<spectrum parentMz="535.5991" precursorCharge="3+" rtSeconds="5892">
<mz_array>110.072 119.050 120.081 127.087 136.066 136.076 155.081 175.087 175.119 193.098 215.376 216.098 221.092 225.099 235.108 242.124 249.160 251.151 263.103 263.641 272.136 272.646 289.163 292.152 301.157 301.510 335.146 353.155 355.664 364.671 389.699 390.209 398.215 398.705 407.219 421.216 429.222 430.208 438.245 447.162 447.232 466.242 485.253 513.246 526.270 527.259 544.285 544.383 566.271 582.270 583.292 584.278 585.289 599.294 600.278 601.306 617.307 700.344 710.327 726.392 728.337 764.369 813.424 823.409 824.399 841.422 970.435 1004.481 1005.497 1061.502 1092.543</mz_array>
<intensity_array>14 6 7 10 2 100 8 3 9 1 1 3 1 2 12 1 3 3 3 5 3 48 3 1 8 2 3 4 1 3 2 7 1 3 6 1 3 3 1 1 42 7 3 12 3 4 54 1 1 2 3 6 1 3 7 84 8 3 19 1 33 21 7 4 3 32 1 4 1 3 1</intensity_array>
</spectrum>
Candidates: {"DFIHSQLYGPGTNR": "very strong, 99%"}
Formula: C71H105N21O22; Monoisotopic mass: 1603.7743 Da; Backbone bonds with an ion: 11 of 13; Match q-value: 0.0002; Protein match: Nucleolar protein 7 (NOL7, A0A8V0Y1T2); Location: 163-176; Organism: Gallus gallus
Marked peaks: 110.072 H immonium, 120.081 F immonium, 127.087 int(GP-CO), 136.076 Y immonium, 155.081 int(GP), 175.119 y1, 193.098 int(YG-CO), 216.098 int(SQ), 221.092 int(YG), 225.099 int(HS), 235.108 a2, 251.151 int(IH), 263.103 b2, 263.641 y5-H2O++, 272.136 y2-NH3, 272.646 y5++, 289.163 y2, 292.152 y6-H2O++, 301.157 y6++, 335.146 int(HSQ-H2O), 353.155 int(HSQ), 355.664 b6-H2O++, 364.671 b6++, 390.209 y3, 421.216 b7++, 429.222 y4-H2O, 430.208 y4-NH3, 447.232 y4, 466.242 int(IHSQ), 485.253 a4, 513.246 b4, 526.270 y5-H2O, 527.259 y5-NH3, 544.285 y5, 582.270 b5-H2O, 583.292 y6-H2O, 584.278 y6-NH3, 599.294 b11-H2O++, 600.278 b5, 601.306 y6, 700.344 a6, 710.327 b6-H2O, 728.337 b6, 764.369 y7, 813.424 a7, 823.409 b7-H2O, 824.399 b7-NH3, 841.422 b7, 1004.481 b8, 1061.502 b9, 1092.543 y10

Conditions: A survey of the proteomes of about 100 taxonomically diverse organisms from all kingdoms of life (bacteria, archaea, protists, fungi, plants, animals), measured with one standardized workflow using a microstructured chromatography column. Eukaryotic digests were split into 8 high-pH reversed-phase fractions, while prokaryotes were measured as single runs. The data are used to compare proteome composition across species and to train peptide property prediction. Experimental condition: organism: Gallus gallus; fraction: high-pH fraction 7. Protein cleavage by trypsin. The spectra come from Q Exactive, and fragmentation was by HCD.